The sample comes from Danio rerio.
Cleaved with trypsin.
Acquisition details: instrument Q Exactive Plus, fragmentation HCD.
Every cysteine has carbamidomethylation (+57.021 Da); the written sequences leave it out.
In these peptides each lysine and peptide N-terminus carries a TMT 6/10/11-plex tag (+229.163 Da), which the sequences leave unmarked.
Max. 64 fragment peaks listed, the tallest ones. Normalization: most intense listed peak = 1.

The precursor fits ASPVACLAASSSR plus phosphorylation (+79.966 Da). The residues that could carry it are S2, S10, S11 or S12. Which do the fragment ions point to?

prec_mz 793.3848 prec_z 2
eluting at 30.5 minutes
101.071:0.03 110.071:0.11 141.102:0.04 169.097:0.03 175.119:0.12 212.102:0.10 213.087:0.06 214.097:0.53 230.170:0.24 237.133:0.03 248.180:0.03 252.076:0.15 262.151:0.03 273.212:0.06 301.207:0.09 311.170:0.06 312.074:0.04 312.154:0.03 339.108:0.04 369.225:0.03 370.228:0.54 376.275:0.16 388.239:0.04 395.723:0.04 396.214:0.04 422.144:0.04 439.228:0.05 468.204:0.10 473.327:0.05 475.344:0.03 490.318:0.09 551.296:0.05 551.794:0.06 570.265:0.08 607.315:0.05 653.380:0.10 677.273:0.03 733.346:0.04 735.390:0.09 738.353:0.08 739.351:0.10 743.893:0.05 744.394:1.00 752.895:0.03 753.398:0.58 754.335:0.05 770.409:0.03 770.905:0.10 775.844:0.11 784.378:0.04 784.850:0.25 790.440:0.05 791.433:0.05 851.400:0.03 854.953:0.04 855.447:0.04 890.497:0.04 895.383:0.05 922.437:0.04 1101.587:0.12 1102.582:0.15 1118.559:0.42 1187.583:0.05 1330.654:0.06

S2 bears the modification, and the peptide is AS[+79.9663]PVACLAASSSR. Localization to S2 is in line with b2+ at 468.204, y9+ at 922.437 and y11+ at 1118.559; localization to S10 is not. The ion evidence from b2+ at 468.204, y9+ at 922.437 and y11+ at 1118.559 matches a modified S2 and not a modification on S11. Ion evidence (b2+ at 468.204, y9+ at 922.437 and y11+ at 1118.559) fits S2, not S12.

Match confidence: high, 99%
Interpreted peaks:
175.119  y1+
262.151  y2+
851.400  y8+
922.437  y9+
1118.559  y11+
301.207  b1+
468.204  b2+
1187.583  y12-H3PO4+
370.228  b2-H3PO4+
273.212  a1+
744.394  precursor-H3PO4++
784.378  precursor-H2O++
230.170  intact tag